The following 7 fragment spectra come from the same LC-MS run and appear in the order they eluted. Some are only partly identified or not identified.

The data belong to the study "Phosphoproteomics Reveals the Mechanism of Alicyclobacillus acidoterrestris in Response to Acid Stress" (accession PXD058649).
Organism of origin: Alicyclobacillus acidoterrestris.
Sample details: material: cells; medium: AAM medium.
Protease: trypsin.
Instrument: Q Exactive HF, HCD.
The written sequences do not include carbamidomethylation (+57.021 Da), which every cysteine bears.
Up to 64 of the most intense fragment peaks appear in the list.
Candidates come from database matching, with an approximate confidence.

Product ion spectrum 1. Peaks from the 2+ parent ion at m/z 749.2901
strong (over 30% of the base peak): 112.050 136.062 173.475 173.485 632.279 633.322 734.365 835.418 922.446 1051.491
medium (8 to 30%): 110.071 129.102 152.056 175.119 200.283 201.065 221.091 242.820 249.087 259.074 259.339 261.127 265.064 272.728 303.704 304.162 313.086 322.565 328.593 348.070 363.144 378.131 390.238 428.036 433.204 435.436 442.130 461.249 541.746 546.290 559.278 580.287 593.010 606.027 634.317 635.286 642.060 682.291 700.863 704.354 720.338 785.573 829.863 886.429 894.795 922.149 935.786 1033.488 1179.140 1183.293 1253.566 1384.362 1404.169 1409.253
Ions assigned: y1 = 175.119 | y2 = 304.162 | y3 = 433.204 | y4 = 546.290 | y5 = 633.322 | y6 = 734.365 | y7 = 835.418 | y8 = 922.446 | y9 = 1051.491 | y9-H2O = 1033.488 | b2-H3PO4 = 201.065
Peptide candidates:
1. MS[+79.9663]M[+15.9949]ESTTSIEER at M+1, probability 0.85
2. M[+15.9949]S[+79.9663]MESTTSIEER at M+1, probability 0.10
The site of the modification is ambiguous.
Modifications: phosphorylation on S2 and oxidation on M3
Neutral mass: 1496.566 Da (M+1 peak)

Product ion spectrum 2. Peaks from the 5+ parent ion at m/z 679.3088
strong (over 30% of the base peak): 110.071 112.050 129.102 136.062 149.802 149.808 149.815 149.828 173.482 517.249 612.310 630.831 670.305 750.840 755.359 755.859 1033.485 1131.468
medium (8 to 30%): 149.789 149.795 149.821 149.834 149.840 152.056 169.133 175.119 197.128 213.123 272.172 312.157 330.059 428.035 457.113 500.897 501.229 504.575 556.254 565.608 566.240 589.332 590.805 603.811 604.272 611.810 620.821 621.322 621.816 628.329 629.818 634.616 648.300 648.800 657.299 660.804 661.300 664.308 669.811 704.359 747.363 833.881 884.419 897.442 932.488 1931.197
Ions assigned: y1 = 175.119 | y6 = 747.363 | y7 = 884.419 | y10^2 = 657.299 | y12^2 = 755.359 | b7-H3PO4 = 664.308 | b15-H3PO4^2 = 750.840 | imm(H) = 110.071 | y12^2 M+1 = 755.859
Peptide candidates:
1. S[+79.9663]DAHTAVHGGHHPVDPSVPVEYHHEENSLR at M+2, probability 0.25
2. SDAHT[+79.9663]AVHGGHHPVDPSVPVEYHHEENSLR at M+2, probability 0.25
3. SDAHTAVHGGHHPVDPS[+79.9663]VPVEYHHEENSLR at M+2, probability 0.05
The site of the modification is ambiguous.
Neutral mass: 3391.508 Da (M+2 peak)

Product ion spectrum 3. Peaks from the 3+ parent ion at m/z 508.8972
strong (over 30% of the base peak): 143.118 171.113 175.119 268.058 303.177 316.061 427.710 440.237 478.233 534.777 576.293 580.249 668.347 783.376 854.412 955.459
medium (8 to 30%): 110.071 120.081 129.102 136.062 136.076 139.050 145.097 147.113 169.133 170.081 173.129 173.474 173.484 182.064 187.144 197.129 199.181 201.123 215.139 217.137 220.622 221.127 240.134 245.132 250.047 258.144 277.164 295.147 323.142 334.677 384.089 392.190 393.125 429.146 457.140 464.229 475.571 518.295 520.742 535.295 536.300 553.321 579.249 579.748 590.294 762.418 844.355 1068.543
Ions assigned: y1 = 175.119 | y3 = 303.177 | y4 = 440.237 | y4^2 = 220.622 | y9 = 955.459 | y9^2 = 478.233 | y10 = 1068.543 | y10^2 = 534.777 | imm(H) = 110.071 | imm(F) = 120.081
Peptide candidates:
1. T[+79.9663]GAFLGDLTEHGAR, probability 0.60
Neutral mass: 1523.670 Da

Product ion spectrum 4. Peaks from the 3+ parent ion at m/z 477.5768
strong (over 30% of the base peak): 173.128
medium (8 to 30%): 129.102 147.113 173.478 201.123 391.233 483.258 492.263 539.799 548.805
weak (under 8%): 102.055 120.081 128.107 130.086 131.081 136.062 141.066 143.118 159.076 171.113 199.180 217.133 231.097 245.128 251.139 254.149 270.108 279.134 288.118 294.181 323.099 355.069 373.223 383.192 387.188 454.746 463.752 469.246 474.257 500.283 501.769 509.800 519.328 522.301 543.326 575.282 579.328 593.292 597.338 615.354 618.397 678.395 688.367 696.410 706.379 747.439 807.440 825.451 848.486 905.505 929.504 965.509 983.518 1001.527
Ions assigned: y1 = 147.113 | y2 = 294.181 | y3 = 391.233 | y4 = 519.328 | y5 = 618.397 | y6 = 747.439 | y7 = 848.486 | y8 = 905.505 | y9^2 = 509.800 | y1-H2O = 129.102 | y1-NH3 = 130.086 | y3-H2O = 373.223 | imm(E) = 102.055 | imm(F) = 120.081
Peptide candidates:
1. MS[+79.9663]LIGTEVKPFK at M+1, probability 0.98
Modifications: phosphorylation on S2
Neutral mass: 1429.709 Da (M+1 peak)

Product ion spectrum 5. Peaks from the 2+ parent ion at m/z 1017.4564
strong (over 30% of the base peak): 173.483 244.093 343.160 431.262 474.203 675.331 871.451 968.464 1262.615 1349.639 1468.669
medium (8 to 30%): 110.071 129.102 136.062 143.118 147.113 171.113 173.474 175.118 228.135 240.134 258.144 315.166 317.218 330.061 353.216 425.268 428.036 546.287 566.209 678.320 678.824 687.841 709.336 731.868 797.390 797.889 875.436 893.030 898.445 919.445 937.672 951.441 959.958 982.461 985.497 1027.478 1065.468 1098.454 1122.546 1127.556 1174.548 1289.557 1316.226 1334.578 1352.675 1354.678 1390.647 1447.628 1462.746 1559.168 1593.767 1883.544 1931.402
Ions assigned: y1 = 147.113 | y3 = 317.218 | y4 = 431.262 | y5 = 546.287 | y6 = 675.331 | y8 = 871.451 | y9 = 985.497 | y10 = 1122.546 | y11 = 1289.557 | y13 = 1447.628 | b3 = 244.093 | b4 = 343.160 | b5 = 474.203 | y1-H2O = 129.102 | y12-H3PO4 = 1262.615 | y13-H3PO4 = 1349.639 | y14-H3PO4 = 1462.746 | y14-H3PO4^2 = 731.868 | y15-H3PO4 = 1593.767 | y15-H3PO4^2 = 797.390 | y17-H3PO4^2 = 875.436 | b10-H3PO4 = 951.441 | b11-H3PO4 = 1065.468 | b14-H3PO4 = 1390.647 | a4 = 315.166 | precursor-H3PO4^2 = 968.464 | int(GI-CO) = 143.118 | int(GI) = 171.113 | int(AGV) = 228.135 | imm(H) = 110.071 | y15-H3PO4^2 M+1 = 797.889
Peptide candidates:
1. DAGVMISAS[+79.9663]HNPVEDNGIK, probability 0.95
Modifications: phosphorylation on S9
Neutral mass: 2032.898 Da

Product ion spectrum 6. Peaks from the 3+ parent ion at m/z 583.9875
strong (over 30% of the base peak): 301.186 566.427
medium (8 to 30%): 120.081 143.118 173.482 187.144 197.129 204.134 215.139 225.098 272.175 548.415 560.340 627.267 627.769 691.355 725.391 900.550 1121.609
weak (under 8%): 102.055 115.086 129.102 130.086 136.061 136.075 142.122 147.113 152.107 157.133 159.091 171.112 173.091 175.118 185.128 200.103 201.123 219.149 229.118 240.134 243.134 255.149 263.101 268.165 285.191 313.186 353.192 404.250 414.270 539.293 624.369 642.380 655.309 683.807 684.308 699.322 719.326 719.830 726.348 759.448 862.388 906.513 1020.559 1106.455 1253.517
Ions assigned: y1 = 175.118 | y6 = 759.448 | y7 = 906.513 | y8 = 1020.559 | y9 = 1121.609 | y13^2 = 725.391 | a2 = 272.175 | imm(F) = 120.081 | imm(W) = 159.091
Peptide candidates:
1. WLGGTLTNFNTIQKR at M+1, probability 0.90
Modifications: none
Neutral mass: 1748.941 Da (M+1 peak)

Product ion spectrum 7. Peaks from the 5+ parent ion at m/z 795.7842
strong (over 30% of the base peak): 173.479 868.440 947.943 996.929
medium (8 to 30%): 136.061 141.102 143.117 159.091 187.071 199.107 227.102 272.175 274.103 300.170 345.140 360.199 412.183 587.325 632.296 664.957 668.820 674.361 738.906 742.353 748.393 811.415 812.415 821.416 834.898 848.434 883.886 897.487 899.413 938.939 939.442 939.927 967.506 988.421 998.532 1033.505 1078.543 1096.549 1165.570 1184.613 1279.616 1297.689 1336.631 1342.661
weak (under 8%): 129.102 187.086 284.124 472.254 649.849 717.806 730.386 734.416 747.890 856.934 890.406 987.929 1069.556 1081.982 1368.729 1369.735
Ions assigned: y4 = 360.199 | y6 = 587.325 | y7 = 674.361 | y8 = 811.415 | y9 = 868.440 | y10 = 967.506 | y11 = 1096.549 | y14^2 = 717.806 | y17^2 = 883.886 | y19^2 = 996.929 | y19^3 = 664.957 | y21^2 = 1081.982 | b2 = 300.170 | b4 = 472.254 | b10 = 1184.613 | b11 = 1297.689 | b12 = 1368.729 | b15^2 = 821.416 | b16^2 = 856.934 | y11-H2O = 1078.543 | y12-H3PO4 = 1165.570 | y13-H3PO4 = 1279.616 | y14-H3PO4 = 1336.631 | y14-H3PO4^2 = 668.820 | y15-H3PO4^2 = 742.353 | y17-H3PO4^2 = 834.898 | y18-H3PO4^2 = 899.413 | y19-H3PO4^2 = 947.943 | y19-H2O^2 = 987.929 | y19-NH3^2 = 988.421 | b14-H2O^2 = 747.890 | b15-H2O^2 = 812.415 | a2 = 272.175 | int(GE) = 187.071 | int(PE-CO) = 199.107 | int(PE) = 227.102 | int(SGE) = 274.103 | int(PEG) = 284.124 | int(ASGE) = 345.140 | int(PEGQ) = 412.183 | imm(W) = 159.091 | b14-H2O^2 M+1 = 748.393 | b12 M+1 = 1369.735
Peptide candidates:
1. LWATYPHTTLLASGEAVGLPEGQFGNS[+79.9663]EVGHSNIGAGR at M+1, probability 0.99
Modifications: phosphorylation on S27
Neutral mass: 3973.885 Da (M+1 peak)